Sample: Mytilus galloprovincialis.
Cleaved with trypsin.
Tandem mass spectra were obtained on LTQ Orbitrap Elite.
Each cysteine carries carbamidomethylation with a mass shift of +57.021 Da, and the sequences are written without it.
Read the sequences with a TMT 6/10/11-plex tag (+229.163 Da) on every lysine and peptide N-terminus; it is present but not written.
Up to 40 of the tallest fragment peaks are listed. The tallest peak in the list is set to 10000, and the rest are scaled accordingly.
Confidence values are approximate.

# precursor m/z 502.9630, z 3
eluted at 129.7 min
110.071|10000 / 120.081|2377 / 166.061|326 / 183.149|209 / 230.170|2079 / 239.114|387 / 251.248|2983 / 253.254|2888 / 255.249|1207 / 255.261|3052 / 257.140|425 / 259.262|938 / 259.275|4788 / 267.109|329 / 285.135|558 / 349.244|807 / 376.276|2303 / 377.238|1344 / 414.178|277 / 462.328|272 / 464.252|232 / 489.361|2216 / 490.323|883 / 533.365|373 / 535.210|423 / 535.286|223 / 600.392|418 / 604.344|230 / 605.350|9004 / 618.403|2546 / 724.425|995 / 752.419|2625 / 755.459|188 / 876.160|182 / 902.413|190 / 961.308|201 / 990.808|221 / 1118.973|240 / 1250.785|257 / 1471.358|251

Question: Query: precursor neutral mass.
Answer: In daltons, 1505.867, from (m/z − 1.00728) × 3.

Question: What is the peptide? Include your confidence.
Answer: FIDFHELK
Match confidence: almost certain, 99%

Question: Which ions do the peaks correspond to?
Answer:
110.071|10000 immonium H / 120.081|2377 immonium F / 166.061|326 ? / 183.149|209 ? / 230.170|2079 intact tag / 239.114|387 int(HE-CO) / 251.248|2983 ? / 253.254|2888 ? / 255.249|1207 ? / 255.261|3052 ? / 257.140|425 int(FH-CO) / 259.262|938 ? / 259.275|4788 ? / 267.109|329 int(HE) / 285.135|558 int(FH) / 349.244|807 a1 / 376.276|2303 y1 / 377.238|1344 b1 / 414.178|277 int(FHE) / 462.328|272 a2 / 464.252|232 ? / 489.361|2216 y2 / 490.323|883 b2 / 533.365|373 ? / 535.210|423 ? / 535.286|223 ? / 600.392|418 y3-H2O / 604.344|230 ? / 605.350|9004 b3 / 618.403|2546 y3 / 724.425|995 a4 / 752.419|2625 b4 / 755.459|188 y4 / 876.160|182 ? / 902.413|190 ? / 961.308|201 ? / 990.808|221 ? / 1118.973|240 ? / 1250.785|257 ? / 1471.358|251 ?